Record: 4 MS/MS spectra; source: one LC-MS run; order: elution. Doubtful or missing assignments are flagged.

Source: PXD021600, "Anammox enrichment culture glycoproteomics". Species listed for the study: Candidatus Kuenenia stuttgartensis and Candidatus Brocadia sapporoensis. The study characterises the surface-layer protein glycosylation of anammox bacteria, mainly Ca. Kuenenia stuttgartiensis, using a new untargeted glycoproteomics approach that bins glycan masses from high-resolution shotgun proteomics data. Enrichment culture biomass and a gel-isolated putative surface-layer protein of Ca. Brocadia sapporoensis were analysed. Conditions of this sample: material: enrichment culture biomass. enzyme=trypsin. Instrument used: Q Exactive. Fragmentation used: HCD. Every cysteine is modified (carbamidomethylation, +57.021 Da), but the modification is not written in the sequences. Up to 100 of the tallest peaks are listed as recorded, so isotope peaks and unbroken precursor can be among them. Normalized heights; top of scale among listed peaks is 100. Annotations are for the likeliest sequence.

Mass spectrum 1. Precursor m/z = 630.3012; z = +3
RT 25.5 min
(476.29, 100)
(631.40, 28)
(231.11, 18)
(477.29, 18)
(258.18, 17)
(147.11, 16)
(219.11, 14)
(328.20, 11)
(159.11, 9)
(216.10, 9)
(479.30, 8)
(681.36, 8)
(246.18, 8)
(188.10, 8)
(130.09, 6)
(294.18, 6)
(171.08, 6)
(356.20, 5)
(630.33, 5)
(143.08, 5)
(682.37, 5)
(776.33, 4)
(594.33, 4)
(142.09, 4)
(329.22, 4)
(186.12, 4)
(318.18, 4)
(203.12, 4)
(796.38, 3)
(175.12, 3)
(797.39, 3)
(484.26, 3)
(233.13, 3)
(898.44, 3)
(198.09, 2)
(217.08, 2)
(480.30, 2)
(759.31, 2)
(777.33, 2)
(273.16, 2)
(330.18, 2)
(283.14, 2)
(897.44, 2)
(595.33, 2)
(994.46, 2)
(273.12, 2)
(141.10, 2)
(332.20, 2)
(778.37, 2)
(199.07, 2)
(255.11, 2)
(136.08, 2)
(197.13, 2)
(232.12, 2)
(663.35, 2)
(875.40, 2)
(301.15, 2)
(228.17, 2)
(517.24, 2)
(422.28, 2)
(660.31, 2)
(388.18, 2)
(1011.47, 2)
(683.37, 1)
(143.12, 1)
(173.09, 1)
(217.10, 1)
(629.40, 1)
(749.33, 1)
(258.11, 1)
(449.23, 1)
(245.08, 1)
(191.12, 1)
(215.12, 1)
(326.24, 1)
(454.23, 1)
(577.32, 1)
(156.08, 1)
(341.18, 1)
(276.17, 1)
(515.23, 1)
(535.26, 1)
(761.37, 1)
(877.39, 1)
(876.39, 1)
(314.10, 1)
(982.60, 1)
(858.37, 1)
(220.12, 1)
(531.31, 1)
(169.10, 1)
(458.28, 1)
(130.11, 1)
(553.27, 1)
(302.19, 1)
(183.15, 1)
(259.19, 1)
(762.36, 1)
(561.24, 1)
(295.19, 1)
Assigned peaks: no assignments
Candidate: unassigned
Measured neutral mass: 1887.882 Da

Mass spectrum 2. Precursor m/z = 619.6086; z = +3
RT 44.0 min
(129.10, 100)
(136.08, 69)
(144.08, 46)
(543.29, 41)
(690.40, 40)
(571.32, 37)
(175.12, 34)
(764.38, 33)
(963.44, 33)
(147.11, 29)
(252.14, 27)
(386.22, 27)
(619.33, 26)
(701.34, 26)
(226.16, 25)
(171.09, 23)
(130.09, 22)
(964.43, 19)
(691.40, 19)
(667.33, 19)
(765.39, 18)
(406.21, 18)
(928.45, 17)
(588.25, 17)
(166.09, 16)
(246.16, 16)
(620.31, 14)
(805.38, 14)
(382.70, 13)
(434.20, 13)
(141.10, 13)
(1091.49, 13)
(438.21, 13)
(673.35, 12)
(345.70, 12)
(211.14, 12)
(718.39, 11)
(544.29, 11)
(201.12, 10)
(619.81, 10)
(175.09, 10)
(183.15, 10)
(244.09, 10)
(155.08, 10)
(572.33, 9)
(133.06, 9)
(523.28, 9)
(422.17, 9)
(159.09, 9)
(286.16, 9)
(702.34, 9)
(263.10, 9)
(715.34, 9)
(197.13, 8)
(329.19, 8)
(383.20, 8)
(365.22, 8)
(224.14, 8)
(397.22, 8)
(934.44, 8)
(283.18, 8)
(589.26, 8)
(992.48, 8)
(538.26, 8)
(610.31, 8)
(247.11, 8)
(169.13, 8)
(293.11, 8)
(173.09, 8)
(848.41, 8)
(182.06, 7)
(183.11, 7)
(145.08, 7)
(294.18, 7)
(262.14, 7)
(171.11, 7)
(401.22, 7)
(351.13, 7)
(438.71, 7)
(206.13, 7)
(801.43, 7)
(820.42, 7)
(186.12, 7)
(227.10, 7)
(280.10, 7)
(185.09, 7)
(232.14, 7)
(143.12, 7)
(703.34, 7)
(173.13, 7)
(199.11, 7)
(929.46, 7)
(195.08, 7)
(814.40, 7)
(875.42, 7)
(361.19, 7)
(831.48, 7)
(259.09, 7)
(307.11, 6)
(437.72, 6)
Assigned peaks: no assignments
Candidate: unidentified
Measured neutral mass: 1855.804 Da

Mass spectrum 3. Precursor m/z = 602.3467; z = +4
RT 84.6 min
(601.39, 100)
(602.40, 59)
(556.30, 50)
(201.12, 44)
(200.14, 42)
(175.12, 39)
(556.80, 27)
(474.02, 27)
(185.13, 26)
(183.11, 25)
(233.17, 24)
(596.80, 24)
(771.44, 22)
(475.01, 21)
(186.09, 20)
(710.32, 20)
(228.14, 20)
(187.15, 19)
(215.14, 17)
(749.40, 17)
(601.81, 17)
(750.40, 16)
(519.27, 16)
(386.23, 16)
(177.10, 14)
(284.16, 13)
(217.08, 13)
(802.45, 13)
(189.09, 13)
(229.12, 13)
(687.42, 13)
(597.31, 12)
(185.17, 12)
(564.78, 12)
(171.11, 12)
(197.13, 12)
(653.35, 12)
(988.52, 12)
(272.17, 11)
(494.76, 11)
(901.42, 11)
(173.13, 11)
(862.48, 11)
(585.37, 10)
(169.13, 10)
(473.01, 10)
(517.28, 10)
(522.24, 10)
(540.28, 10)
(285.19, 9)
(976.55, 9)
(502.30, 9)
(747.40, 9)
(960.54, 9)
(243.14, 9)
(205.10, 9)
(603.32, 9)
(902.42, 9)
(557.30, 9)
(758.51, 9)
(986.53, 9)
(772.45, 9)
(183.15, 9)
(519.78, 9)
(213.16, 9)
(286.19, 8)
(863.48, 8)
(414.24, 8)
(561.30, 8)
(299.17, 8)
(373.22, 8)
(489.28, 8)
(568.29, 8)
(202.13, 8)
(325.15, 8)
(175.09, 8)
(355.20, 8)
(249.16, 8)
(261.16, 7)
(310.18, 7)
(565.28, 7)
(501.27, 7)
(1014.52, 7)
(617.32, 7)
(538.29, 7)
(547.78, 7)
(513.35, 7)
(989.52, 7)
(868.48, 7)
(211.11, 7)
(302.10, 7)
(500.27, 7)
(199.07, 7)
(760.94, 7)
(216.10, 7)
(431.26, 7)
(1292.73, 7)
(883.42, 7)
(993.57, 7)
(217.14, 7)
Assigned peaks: no assignments
Candidate: no peptide assigned
Measured neutral mass: 2405.358 Da

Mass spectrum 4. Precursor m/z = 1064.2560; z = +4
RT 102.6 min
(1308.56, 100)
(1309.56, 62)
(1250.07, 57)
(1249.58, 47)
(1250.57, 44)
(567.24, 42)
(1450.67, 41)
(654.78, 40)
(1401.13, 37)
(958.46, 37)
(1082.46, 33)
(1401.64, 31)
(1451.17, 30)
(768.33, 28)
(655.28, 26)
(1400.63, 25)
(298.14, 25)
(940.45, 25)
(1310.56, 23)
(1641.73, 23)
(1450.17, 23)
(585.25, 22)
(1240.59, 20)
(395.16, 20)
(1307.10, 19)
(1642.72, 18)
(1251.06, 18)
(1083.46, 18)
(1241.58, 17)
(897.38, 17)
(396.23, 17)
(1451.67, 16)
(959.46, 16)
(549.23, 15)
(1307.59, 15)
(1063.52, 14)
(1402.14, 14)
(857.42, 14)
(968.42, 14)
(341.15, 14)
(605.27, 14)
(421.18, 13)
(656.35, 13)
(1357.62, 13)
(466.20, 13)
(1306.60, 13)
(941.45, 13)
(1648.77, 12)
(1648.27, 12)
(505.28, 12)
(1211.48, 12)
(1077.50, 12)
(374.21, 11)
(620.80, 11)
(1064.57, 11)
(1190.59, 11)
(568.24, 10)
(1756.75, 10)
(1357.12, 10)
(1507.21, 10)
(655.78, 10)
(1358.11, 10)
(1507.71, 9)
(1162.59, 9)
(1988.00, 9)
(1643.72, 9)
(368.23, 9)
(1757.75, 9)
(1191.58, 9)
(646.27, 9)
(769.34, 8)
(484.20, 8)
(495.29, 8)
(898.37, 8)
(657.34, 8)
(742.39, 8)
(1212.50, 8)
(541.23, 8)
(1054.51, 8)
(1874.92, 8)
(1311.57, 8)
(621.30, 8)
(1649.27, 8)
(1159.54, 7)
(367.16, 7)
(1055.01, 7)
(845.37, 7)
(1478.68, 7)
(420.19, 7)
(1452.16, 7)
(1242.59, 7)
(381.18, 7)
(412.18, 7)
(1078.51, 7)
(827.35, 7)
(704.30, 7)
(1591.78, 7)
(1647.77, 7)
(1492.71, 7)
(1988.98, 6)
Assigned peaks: no assignments
Candidate: no peptide assigned
Measured neutral mass: 4252.995 Da